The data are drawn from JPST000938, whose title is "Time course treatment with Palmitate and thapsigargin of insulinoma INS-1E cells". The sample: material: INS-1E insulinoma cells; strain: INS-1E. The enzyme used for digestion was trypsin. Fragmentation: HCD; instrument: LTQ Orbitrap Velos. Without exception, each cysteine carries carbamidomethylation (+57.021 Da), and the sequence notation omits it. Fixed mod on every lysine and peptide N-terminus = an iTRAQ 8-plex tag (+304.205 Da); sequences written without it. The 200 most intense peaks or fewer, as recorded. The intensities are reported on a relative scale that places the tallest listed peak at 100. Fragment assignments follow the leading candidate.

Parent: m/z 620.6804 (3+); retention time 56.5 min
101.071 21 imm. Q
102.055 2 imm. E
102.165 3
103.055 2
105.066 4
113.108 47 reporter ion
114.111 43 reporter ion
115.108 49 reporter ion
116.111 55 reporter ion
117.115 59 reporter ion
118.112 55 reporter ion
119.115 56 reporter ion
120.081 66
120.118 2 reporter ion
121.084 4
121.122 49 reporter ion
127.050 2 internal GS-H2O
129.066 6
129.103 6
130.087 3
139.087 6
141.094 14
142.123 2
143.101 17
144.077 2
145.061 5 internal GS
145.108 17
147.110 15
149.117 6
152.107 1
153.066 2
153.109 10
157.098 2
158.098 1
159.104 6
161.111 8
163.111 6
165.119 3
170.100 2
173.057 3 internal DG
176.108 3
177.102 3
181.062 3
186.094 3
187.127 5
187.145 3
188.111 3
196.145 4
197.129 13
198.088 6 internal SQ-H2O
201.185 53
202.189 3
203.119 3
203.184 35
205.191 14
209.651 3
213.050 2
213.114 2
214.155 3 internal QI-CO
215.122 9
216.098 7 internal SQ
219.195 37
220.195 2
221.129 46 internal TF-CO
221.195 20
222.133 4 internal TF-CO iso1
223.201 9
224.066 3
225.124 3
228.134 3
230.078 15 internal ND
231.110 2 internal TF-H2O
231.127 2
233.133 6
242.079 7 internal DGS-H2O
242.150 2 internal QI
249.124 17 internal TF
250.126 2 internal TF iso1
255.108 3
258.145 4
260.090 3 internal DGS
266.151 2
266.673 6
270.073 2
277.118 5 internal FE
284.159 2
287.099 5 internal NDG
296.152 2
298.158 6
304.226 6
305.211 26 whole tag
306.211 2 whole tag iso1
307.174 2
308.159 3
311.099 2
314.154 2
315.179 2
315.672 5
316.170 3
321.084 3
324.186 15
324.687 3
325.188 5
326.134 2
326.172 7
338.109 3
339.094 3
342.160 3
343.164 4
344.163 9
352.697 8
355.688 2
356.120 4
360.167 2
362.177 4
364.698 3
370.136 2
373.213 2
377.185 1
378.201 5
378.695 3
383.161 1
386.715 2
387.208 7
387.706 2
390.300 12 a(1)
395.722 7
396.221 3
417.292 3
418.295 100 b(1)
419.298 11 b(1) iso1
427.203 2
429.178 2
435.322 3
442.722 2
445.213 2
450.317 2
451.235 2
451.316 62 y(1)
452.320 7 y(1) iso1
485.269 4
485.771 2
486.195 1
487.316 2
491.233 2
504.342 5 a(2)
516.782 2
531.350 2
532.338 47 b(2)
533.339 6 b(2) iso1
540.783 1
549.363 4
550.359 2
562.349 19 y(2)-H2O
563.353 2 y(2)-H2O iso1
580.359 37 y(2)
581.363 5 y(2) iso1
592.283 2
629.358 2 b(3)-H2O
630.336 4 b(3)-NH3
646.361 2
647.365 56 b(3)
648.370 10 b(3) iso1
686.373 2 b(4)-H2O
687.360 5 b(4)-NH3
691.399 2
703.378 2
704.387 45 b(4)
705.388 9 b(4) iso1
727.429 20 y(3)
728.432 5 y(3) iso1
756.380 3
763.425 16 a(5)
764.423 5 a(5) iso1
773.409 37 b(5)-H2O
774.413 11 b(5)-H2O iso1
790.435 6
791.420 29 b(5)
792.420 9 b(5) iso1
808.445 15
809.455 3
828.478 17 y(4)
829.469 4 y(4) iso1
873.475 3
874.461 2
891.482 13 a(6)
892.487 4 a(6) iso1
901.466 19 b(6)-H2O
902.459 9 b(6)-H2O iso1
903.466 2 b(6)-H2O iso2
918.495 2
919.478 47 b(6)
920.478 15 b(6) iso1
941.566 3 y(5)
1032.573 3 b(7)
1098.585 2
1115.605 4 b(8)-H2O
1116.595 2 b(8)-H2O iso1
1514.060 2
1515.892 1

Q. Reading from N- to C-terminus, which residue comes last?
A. Lysine (K).

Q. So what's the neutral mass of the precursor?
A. In daltons, 1859.019, from (m/z − 1.00728) × 3.

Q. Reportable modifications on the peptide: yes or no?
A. No.

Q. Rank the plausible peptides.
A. LNDGSQITFEK
Match probability: 0.99